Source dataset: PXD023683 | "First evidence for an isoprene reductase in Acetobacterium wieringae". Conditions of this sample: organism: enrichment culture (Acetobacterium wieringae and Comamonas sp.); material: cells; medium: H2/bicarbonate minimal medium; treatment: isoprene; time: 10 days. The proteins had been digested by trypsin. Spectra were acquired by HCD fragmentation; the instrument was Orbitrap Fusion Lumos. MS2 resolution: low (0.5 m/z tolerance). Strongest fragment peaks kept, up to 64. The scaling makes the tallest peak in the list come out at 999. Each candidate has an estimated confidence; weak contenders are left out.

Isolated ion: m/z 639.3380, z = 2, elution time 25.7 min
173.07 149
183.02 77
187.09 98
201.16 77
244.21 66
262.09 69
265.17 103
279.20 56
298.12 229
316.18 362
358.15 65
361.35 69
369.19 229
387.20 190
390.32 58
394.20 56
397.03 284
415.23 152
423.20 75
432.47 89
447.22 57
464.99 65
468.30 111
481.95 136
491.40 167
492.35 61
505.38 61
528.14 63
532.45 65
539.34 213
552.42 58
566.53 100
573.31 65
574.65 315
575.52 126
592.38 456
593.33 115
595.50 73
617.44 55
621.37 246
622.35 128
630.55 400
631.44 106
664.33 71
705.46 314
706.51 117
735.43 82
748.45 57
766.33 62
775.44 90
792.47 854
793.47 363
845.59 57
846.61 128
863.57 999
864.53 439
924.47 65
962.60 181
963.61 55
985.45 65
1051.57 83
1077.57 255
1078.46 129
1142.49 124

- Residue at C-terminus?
  It is lysine (K).

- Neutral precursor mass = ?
  In daltons, 1276.661, from (m/z − 1.00728) × 2.

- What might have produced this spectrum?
  - EADVASLTTSRK 0.99

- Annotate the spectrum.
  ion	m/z
a2	173.07
b2-H2O	183.02
b2	201.16
b3-H2O	298.12
b3	316.18
a4	387.20
y3	390.32
b4	415.23
y8++	432.47
b5-H2O	468.30
y9++	481.95
y4	491.40
y4 M+1	492.35
y10++	539.34
b6	573.31
y11++	574.65
y5	592.38
y5 M+1	593.33
precursor-H2O++	630.55
y6	705.46
y6 M+1	706.51
y7-NH3	775.44
y7	792.47
y7 M+1	793.47
y8-H2O	845.59
y8	863.57
y8 M+1	864.53
y9	962.60
y9 M+1	963.61
y10	1077.57
y10 M+1	1078.46

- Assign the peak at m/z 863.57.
  That's y8 at m/z 863.57, in other words the last 8 residues (ASLTTSRK), charge 1+.